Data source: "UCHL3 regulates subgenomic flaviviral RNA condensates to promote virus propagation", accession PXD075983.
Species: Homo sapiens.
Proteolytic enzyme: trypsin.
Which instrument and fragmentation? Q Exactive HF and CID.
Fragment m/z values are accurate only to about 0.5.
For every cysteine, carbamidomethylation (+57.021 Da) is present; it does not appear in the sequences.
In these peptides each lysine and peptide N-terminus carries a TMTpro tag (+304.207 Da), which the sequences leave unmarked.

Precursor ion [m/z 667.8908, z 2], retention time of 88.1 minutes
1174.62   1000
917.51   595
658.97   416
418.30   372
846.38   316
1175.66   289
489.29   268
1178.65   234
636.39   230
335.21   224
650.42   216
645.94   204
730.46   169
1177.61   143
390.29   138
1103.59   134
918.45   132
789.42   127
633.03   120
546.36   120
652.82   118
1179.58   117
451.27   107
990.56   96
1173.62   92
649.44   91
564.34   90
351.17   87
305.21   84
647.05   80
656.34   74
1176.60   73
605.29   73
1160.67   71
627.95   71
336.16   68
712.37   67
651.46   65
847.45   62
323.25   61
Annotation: [(390.29, "a1"), (418.30, "b1"), (489.29, "b2"), (546.36, "b3"), (605.29, "y5"), (658.97, "p-H2O++"), (712.37, "b5-H2O"), (730.46, "b5"), (789.42, "y7"), (846.38, "y8"), (847.45, "y8 iso1"), (917.51, "y9"), (918.45, "y9 iso1"), (990.56, "b7"), (1103.59, "b8"), (1160.67, "b9")]
Matches:
  LAGPSPYLGR, 99%
Mods: only the fixed ones; Backbone bonds with an ion: 7 of 9; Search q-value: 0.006; Precursor neutral mass: 1333.767 Da